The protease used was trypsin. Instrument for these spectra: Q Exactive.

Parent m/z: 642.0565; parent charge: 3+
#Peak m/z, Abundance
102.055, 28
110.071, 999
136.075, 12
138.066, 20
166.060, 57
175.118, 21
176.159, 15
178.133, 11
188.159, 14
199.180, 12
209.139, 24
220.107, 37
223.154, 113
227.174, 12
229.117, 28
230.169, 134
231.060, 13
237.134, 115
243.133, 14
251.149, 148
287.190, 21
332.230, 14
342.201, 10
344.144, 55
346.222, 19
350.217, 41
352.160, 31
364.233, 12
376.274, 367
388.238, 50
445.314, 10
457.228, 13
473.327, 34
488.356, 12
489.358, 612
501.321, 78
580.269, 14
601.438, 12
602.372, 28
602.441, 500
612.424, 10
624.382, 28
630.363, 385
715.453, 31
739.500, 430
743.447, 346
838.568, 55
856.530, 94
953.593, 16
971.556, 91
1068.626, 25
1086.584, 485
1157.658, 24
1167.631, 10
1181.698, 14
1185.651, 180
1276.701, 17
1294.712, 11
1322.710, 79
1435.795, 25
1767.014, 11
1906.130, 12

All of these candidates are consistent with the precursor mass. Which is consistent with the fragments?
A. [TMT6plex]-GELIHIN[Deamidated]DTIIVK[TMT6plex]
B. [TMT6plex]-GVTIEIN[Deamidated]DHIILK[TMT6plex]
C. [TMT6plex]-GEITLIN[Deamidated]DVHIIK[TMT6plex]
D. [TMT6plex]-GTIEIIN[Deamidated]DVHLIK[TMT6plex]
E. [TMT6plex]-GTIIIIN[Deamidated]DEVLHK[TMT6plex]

[TMT6plex]-GTIEIIN[Deamidated]DVHLIK[TMT6plex], listed as D.

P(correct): 99%
Marked peaks:
E immonium 102.055
H immonium 110.071
int. II-CO 199.180
int. VH-CO 209.139
int. HL-CO 223.154
int. II 227.174
int. IN[Deamidated] 229.117
tag ion 230.169
int. N[Deamidated]D 231.060
int. VH 237.134
int. IE 243.133
int. HL 251.149
b1+ 287.190
int. IIN[Deamidated] 342.201
int. IN[Deamidated]D 344.144
int. VHL 350.217
int. DVH 352.160
int. HLI 364.233
y1+ 376.274
b2+ 388.238
int. IIN[Deamidated]D 457.228
a3+ 473.327
y2+ 489.358
b3+ 501.321
a4+ 602.372
y3+ 602.441
b4+ 630.363
a5+ 715.453
y4+ 739.500
b5+ 743.447
y5+ 838.568
b6+ 856.530
y6+ 953.593
b7+ 971.556
y7+ 1068.626
b8+ 1086.584
a9+ 1157.658
b9-H2O+ 1167.631
y8+ 1181.698
b9+ 1185.651
a10+ 1294.712
b10+ 1322.710
b11+ 1435.795